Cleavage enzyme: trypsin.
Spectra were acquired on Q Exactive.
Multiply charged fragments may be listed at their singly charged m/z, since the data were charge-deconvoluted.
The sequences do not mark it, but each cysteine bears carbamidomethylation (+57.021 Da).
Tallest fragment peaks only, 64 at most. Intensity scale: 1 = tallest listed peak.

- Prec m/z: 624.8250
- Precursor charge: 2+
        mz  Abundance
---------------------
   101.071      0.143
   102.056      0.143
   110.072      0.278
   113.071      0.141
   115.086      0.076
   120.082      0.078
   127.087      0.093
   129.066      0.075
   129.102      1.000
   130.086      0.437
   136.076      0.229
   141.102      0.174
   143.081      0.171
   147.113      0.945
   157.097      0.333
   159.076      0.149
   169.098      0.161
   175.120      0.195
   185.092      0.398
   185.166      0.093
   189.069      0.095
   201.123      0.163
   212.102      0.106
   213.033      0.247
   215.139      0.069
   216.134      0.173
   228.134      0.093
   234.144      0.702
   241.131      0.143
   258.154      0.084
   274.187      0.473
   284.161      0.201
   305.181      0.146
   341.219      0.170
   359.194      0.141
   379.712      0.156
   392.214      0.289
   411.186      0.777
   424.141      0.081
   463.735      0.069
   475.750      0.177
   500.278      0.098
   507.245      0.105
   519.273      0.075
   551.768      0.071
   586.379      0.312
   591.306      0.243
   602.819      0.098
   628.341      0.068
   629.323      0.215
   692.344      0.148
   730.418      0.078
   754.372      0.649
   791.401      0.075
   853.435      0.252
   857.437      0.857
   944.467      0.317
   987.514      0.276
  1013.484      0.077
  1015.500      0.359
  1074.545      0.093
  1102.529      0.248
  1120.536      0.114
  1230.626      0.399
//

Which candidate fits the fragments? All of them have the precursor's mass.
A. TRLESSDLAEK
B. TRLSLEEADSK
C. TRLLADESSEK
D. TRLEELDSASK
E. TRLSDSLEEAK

Option D: TRLEELDSASK.

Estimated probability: 0.99
Assignments:
y1 +K: 147.113
y2 +S: 234.144
y3 +A: 305.181
y4 +S: 392.214
y5 +D: 507.245
b2 +TR: 258.154
b4 +LE: 500.278
b5 +E: 629.323
b7 +LD: 857.437
b8 +S: 944.467
b9 +A: 1015.500
b10 +S: 1102.529
b10++: 551.768
y1-H2O: 129.102
y1-NH3: 130.086
y2-H2O: 216.134
b2-NH3: 241.131
b8-H2O++: 463.735
a10: 1074.545
imm E: 102.056